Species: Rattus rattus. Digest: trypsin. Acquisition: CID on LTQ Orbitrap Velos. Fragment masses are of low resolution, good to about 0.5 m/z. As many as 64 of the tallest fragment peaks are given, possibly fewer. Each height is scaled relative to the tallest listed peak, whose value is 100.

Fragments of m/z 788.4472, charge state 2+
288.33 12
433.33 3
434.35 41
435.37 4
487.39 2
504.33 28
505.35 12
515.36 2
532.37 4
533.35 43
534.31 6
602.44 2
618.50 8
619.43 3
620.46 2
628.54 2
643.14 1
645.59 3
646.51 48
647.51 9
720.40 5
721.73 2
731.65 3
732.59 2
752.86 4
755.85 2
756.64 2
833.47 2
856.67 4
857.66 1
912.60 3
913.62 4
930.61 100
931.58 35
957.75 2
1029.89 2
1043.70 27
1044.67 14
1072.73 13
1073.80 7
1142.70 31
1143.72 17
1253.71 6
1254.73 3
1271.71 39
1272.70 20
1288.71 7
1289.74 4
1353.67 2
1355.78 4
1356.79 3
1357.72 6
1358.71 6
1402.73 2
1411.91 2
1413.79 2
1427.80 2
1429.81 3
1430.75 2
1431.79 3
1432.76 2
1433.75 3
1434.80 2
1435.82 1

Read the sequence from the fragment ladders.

The neutral mass is 1574.880 Da for the 2+ precursor at m/z 788.4472.

y fragments, read from the C-terminus, starting with one water and one proton (19.018):
y2 288.33: +269.31 = possibly L/I + R (order not shown)
y4 504.33: +216.00 = possibly D + T, or E + S (order not shown)
y6 720.40: +216.07 = possibly D + T, or E + S (order not shown)
y7 833.47: +113.07 = L/I
y8 930.61: +97.14 = P
y9 1043.70: +113.09 = L/I
y10 1142.70: +99.00 = V
Delta mass, final y ion to intact peptide (MH+): 433.19 = E with the terminal +304.21

b fragments, read from the N-terminus, starting with one proton (1.007):
b1 434.35: +433.34 = E with the terminal +304.21
b2 533.35: +99.00 = V
b3 646.51: +113.16 = L/I
b5 856.67: +210.16 = possibly L/I + P (order not shown)
b6 957.75: +101.08 = T
b7 1072.73: +114.98 = D
b9 1288.71: +215.98 = possibly D + T, or E + S (order not shown)
Spacing between the final b ion and MH+ minus water: 269.17 = possibly L/I + R (order not shown)

So far the sequence reads (itraq8)-EVLPLTD<215.98><269.31>, with masses in place of the unread parts. L is written for L/I.

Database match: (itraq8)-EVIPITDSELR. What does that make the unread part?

SE accounts for the 215.98 gap (calc. 216.075).
LR accounts for the 269.31 gap (calc. 269.185).
The peptide's calculated mass is 1574.882 Da.

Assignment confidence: near certain
Marked peaks:
y2: 288.33
b1: 434.35
b1 isotope: 435.37
y4-NH3: 487.39
y4: 504.33
b2-H2O: 515.36
b2: 533.35
b2 isotope: 534.31
a3: 618.50
b3-H2O: 628.54
b3: 646.51
b3 isotope: 647.51
y6: 720.40
y7: 833.47
b5: 856.67
b5 isotope: 857.66
y8-H2O: 912.60
y8-NH3: 913.62
y8: 930.61
y8 isotope: 931.58
b6: 957.75
y9: 1043.70
y9 isotope: 1044.67
b7: 1072.73
b7 isotope: 1073.80
y10: 1142.70
y10 isotope: 1143.72
b9: 1288.71
b9 isotope: 1289.74